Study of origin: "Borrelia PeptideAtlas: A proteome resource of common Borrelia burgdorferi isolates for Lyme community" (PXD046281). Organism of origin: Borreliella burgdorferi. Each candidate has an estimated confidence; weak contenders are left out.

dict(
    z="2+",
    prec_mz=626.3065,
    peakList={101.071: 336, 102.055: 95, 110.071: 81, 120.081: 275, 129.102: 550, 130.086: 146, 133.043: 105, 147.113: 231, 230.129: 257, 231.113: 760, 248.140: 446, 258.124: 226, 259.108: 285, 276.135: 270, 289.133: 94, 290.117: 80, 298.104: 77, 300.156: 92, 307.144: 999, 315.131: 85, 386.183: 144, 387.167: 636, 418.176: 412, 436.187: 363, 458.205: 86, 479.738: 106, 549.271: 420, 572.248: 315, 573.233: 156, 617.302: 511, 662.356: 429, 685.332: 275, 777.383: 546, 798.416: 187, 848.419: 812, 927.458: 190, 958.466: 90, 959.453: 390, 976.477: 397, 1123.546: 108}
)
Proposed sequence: QFQADLLEC[+57.0215]K, 99%
PTMs: carbamidomethylation on C9 | Mass error: +1.5 ppm | Bond coverage: 9 of 9
Matched peaks:
  307.14 y2
  848.42 y7
  387.17 b3-NH3
  129.10 y1-H2O
  777.38 y6
  617.30 parent-H2O²⁺
  248.14 a2
  662.36 y5
  549.27 y4
  418.18 y3-H2O
  976.48 y8
  959.45 y8-NH3
  436.19 y3
  101.07 a1
  572.25 b5-H2O
  259.11 b2-NH3
  120.08 imm(F)
  685.33 b6-H2O
  276.14 b2
  147.11 y1
  258.12 b2-H2O
  927.46 b8-H2O
  798.42 b7-H2O
  573.23 b5-NH3
  130.09 y1-NH3
  386.18 b3-H2O
  1123.55 y9
  479.74 y8-H2O²⁺
  133.04 imm(C(cam))
  102.06 imm(E)
  289.13 y2-H2O
  300.16 int ADL
  958.47 y8-H2O
  458.21 b4-NH3
  315.13 int QAD
  290.12 y2-NH3